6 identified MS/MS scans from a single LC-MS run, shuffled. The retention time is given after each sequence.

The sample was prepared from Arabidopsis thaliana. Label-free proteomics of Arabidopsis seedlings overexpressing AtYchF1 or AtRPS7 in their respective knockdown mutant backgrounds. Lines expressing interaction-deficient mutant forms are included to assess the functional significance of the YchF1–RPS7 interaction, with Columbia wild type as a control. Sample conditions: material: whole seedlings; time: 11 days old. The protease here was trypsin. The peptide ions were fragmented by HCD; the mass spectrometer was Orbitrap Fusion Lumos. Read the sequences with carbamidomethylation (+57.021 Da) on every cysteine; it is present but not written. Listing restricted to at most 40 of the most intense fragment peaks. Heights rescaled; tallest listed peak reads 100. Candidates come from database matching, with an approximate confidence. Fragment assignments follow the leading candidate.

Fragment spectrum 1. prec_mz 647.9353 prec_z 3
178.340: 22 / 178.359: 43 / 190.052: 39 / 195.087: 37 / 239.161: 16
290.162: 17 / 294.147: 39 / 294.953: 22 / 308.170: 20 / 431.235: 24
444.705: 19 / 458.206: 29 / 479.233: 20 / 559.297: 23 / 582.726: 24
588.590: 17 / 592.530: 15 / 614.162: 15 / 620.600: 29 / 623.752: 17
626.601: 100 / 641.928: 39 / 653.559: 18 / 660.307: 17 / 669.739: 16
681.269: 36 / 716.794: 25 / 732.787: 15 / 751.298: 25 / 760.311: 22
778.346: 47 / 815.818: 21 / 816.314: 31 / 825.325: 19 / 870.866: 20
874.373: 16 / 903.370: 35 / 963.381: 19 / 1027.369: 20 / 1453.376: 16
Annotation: b2 195.087, b3-H2O 290.162, y2 294.147, b3 308.170, b9^2 458.206, b5 479.233, y10^2 582.726, b12^2 623.752, parent-CH4SO^3 626.601, parent-H2O^3 641.928, b13^2 681.269, b14^2 716.794, b15-H2O^2 751.298, b15^2 760.311, b8 778.346, b16-H2O^2 815.818, b16-NH3^2 816.314, y9-CH4SO 963.381, y9 1027.369
Likeliest peptide: HGIGNPSDHSEDDASEM(ox)K
How sure: 99%
Retention time: 13.6 min

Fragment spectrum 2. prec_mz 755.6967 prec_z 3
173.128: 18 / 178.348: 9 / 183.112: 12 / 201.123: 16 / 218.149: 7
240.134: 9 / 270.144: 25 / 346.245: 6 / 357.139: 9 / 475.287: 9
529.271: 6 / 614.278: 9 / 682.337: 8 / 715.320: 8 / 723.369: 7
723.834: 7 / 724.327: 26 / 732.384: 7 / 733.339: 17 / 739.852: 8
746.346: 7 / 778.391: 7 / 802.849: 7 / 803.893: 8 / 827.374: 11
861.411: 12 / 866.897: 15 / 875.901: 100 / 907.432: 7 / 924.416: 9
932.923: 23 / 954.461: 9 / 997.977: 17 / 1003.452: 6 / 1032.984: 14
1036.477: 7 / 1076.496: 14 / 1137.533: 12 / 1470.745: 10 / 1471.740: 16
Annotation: a2 173.128, b2-H2O 183.112, b2 201.123, y2 218.149, b3-H2O 270.144, y3 346.245, int. PGSD 357.139, y4 475.287, int. PGSDEK 614.278, y13-H2O^2 746.346, y7 778.391, y15^2 827.374, y16-H2O^2 866.897, y16^2 875.901, y8 907.432, y17-NH3^2 924.416, y17^2 932.923, y19^2 1032.984, y9 1036.477, y20^2 1076.496, y10 1137.533
Likeliest peptide: LSSLNPGSDEKTEETSDEKAK
How sure: 99%
Retention time: 14.6 min

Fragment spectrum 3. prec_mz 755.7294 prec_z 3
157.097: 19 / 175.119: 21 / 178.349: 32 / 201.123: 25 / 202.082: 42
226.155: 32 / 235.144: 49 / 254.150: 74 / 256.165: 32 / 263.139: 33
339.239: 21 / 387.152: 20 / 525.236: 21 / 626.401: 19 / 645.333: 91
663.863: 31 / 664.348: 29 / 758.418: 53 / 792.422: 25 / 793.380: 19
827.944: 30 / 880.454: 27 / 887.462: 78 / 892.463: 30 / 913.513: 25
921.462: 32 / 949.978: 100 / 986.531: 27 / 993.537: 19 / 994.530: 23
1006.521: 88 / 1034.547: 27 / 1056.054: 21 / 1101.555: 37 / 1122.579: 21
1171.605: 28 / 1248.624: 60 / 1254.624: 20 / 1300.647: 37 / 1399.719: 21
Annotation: y1 175.119, a3 226.155, b3 254.150, int. AAL 256.165, int. DEAA 387.152, b13-H2O^2 663.863, y13^2 792.422, y14^2 827.944, y15^2 892.463, y7 921.462, y16^2 949.978, y17^2 1006.521, y8 1034.547, y18^2 1056.054, y9 1171.605, y10 1300.647, y11 1399.719
Likeliest peptide: GPVIDEAALVEHLKENPMFR
How sure: 99%
Probably mixed in: VYFDVEIGGEVAGR (2+, m/z 755.88): b2 263.139, b4 525.236, y7 645.333, y8 758.418, y9 887.462, y10 986.531, y11 1101.555, y12 1248.624
Retention time: 54.9 min

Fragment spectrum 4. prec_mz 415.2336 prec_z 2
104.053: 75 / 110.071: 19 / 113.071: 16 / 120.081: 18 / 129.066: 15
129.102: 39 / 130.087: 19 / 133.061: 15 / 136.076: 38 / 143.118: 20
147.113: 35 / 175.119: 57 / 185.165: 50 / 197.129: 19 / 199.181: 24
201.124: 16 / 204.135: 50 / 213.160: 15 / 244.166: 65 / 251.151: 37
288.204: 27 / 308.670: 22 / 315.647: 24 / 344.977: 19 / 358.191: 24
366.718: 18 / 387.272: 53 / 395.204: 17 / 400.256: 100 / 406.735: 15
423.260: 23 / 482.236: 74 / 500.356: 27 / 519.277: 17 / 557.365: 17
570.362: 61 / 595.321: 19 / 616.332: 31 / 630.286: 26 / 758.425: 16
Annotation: M immonium 104.053, b2 129.066, y1-H2O 129.102, y1-NH3 130.087, y1 147.113, y2 204.135, y4 400.256, y6 570.362, y8 758.425
Likeliest peptide: AGMGLPVGK
How sure: 99%
Retention time: 24.5 min

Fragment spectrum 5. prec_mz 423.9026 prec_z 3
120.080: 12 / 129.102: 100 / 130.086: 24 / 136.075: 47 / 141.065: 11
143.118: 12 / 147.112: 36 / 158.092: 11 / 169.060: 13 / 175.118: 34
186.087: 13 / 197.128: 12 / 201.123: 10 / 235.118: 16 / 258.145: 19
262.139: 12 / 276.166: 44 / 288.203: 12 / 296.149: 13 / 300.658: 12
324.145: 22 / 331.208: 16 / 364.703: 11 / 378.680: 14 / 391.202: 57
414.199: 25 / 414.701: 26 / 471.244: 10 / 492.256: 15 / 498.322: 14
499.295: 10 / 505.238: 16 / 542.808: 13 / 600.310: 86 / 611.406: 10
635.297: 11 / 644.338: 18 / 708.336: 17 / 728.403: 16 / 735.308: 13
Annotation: a2 158.092, b2-NH3 169.060, y1 175.118, b2 186.087, int. SGL 258.145, y6^2 300.658, y3 331.208, y7^2 364.703, y10^2 499.295, y11^2 542.808, y6 600.310, y7 728.403
Likeliest peptide: ANSGLVKPGDVGR
How sure: 99%
Retention time: 15.7 min

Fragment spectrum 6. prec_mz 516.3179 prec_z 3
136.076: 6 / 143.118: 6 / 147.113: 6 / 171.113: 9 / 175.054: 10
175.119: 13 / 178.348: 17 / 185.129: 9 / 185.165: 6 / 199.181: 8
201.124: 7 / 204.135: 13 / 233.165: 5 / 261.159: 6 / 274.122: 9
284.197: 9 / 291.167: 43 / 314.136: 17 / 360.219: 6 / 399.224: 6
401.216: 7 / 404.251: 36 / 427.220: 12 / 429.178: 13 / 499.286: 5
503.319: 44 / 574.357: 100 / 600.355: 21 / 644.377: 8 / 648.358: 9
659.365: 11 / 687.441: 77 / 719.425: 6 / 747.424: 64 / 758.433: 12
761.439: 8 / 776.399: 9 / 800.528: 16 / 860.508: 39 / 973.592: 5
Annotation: int. VA-CO 143.118, y1 147.113, int. VA 171.113, int. LA 185.129, int. LS 201.124, y2 204.135, int. FL-CO 233.165, int. FL 261.159, int. LAV 284.197, y3 291.167, y4 404.251, y5 503.319, y6 574.357, b6 600.355, y7 687.441, a7 719.425, b7 747.424, y8 800.528, b8 860.508, b9 973.592
Likeliest peptide: MKVVAAFLLAVLSGK
How sure: 99%
Retention time: 60.8 min